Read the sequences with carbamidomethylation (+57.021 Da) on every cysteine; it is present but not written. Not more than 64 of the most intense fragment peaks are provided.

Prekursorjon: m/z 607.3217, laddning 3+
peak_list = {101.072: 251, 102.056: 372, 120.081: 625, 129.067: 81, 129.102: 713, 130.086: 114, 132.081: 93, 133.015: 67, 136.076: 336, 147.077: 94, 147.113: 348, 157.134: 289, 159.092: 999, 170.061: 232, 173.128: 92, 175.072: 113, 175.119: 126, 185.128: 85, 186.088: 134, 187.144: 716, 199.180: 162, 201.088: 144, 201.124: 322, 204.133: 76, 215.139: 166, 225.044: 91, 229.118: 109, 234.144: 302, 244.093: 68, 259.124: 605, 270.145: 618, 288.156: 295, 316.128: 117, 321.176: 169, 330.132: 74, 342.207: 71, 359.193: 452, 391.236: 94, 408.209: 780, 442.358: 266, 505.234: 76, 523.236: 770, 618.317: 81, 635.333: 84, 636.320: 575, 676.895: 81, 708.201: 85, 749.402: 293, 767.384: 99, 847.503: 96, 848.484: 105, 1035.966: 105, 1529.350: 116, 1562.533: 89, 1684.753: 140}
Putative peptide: SSLAIGQWEVILN(+0.98)SSSK (firm)
Modified residues: deamidation on N13
Bond coverage: 10 of 16
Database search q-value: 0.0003
From protein: Flagellar filament outer layer protein (flaA, A0A0B7GZY3)
Precursor neutral mass: 1818.943 Da
Residues the ladder does not order: I5-V10
Peak annotations: 147.113 y1 | 234.144 y2 | 321.176 y3 | 408.209 y4 | 523.236 y5 | 636.320 y6 | 749.402 y7 | 175.072 b2 | 288.156 b3 | 359.193 b4 | 129.102 y1-H2O | 130.086 y1-NH3 | 270.145 b3-H2O | 147.077 a2 | 157.134 int. LA-CO | 173.128 int. SL-CO | 185.128 int. LA | 186.088 int. GQ | 201.124 int. SL | 229.118 int. EV | 316.128 int. WE | 101.072 imm Q | 102.056 imm E | 159.092 imm W

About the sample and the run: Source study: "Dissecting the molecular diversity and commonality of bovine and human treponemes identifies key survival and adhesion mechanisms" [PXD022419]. The sample: material: cell pellet. The proteins underwent trypsin digestion. These spectra were measured on Q Exactive.